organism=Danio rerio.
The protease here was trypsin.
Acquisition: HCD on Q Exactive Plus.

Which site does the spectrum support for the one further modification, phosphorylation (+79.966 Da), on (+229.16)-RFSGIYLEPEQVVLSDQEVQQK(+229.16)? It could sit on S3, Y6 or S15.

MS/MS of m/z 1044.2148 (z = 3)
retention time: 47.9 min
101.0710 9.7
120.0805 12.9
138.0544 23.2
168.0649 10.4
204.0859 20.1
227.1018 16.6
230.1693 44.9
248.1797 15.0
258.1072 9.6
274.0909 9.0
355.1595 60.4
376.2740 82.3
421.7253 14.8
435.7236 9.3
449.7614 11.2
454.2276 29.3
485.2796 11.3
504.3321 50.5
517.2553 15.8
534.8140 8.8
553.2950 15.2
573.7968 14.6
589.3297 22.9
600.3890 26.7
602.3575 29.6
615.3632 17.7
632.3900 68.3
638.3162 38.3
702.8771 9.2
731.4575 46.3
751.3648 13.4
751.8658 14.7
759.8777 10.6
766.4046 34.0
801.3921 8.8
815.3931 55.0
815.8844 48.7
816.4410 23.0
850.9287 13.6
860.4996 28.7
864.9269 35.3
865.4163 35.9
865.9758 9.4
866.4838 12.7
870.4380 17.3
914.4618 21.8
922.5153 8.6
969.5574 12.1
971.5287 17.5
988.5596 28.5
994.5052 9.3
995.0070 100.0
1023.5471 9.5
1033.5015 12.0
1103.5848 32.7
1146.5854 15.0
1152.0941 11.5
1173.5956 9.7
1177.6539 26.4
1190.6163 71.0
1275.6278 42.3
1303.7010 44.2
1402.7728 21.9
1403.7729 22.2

Placement on S3 fits b5++ at 435.7236 and b5 at 870.4380; placement on Y6 does not. Localization to S3 is in line with b11++ at 815.3931, y8 at 1190.6163 and y9 at 1303.7010; localization to S15 is not. Modified at S3: (+229.16)-RFS(+79.97)GIYLEPEQVVLSDQEVQQK(+229.16).

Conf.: 0.99
Fragment matches:
376.2740 → y1
504.3321 → y2
632.3900 → y3
731.4575 → y4
860.4996 → y5
988.5596 → y6
1103.5848 → y7
1190.6163 → y8
1303.7010 → y9
1402.7728 → y10
870.4380 → b5
435.7236 → b5++
1033.5015 → b6
517.2553 → b6++
1146.5854 → b7
573.7968 → b7++
1275.6278 → b8
638.3162 → b8++
751.3648 → b10++
815.3931 → b11++
864.9269 → b12++
914.4618 → b13++
615.3632 → y3-NH3
971.5287 → y6-NH3
1173.5956 → y8-NH3
602.3575 → b3-H3PO4
1177.6539 → b8-H3PO4
589.3297 → b8-H3PO4++
766.4046 → b11-H3PO4++
227.1018 → internal EP
258.1072 → internal EQ
355.1595 → internal PEQ
454.2276 → internal PEQV
553.2950 → internal PEQVV
101.0710 → imm(Q)
120.0805 → imm(F)
230.1693 → tag ion
751.8658 → b10++ M+1
1403.7729 → y10 M+1